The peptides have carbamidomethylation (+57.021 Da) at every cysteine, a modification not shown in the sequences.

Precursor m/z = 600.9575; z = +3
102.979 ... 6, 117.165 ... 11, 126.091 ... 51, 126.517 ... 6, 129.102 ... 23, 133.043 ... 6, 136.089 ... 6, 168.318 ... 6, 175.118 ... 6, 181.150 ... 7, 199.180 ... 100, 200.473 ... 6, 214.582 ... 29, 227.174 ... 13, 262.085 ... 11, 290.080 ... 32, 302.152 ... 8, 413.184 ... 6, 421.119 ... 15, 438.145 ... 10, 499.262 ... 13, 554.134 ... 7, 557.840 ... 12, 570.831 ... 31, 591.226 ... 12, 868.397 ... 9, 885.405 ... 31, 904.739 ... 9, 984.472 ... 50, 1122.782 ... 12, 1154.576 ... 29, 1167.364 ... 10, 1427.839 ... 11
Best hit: LICEMK(+42.01)VEEQHTNK
Conf.: very likely
Backbone bonds with an ion: 5 of 13
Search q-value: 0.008
Precursor neutral mass: 1799.851 Da
Residues whose order the peaks leave open: C3-M5, E8-Q10, H11-K14
Peak annotations: 199.180 is a2; 126.091 is immonium K(ac)-NH3; 984.472 is y8; 290.080 is int CE; 885.405 is y7; 1154.576 is y9; 129.102 is y1-H2O; 421.119 is int CEM; 499.262 is y4; 227.174 is b2; 591.226 is int CEMK(+42.01); 262.085 is int CE-CO; 302.152 is int MK(+42.01); 133.043 is immonium C(cam)

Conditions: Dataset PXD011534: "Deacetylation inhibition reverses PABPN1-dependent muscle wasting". organism=Mus musculus. The study asks how reduced PABPN1 levels cause muscle wasting by comparing proteome and acetylome of mouse muscles expressing shRNA against PABPN1 with control muscles. Acetylated peptides were enriched with anti-acetyl-lysine beads and analysed alongside total proteomes. The sample: genotype: PABPN1 knockdown (shRNA); extract: acetyl-lysine peptide enrichment. Protein digestion was performed with trypsin. The mass spectrometer was Q Exactive.